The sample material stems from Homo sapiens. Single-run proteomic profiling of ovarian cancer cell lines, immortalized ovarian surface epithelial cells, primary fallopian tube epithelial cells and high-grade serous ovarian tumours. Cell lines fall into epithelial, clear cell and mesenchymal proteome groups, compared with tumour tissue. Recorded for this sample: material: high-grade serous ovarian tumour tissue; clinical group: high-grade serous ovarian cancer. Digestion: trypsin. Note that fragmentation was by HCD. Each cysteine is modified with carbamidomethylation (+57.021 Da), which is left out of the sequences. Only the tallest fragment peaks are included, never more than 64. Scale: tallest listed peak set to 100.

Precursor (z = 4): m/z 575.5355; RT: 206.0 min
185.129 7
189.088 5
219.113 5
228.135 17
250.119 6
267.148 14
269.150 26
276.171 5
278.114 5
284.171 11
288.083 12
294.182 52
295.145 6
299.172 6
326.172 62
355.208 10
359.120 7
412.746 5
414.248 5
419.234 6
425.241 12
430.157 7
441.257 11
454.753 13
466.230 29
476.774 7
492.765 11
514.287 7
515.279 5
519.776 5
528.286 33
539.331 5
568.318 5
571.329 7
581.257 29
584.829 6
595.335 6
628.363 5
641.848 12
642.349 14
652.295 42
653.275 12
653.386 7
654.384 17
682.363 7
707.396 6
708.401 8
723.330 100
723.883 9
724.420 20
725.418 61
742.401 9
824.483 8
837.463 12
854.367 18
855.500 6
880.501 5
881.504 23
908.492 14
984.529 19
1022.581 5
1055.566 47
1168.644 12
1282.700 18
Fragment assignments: y2 +FK at 294.182; y4 +GD at 466.230; y5 +D at 581.257; y6 +A at 652.295; y7 +A at 723.330; y8 +M at 854.367; b4 at 515.279; b5 +L at 628.363; b6 +N at 742.401; b8 +LE at 984.529; b8(2+) at 492.765; b9 +A at 1055.566; b9(2+) at 528.286; b10 +I at 1168.644; b10(2+) at 584.829; b11 +N at 1282.700; b11(2+) at 641.848; y2-18 at 276.171; b9-17(2+) at 519.776; AI internal at 185.129; LN internal at 228.135; NY-28 internal at 250.119; NY internal at 278.114; DGD internal at 288.083; AIN internal at 299.172; ADGD internal at 359.120; PNRLN internal at 595.335; b11(2+) isotope at 642.349
Possible peptides:
1. FPNRLNLEAINYMAADGDFK, probability 99%
Chemical formula: C103H155N27O31S
Calculated monoisotopic mass: 2298.1103 Da
Precursor mass error: +1.1 ppm
Bond coverage: 13 of 19
Order not shown by the fragments: F1-R4, L7-E8, G17-D18, F19-K20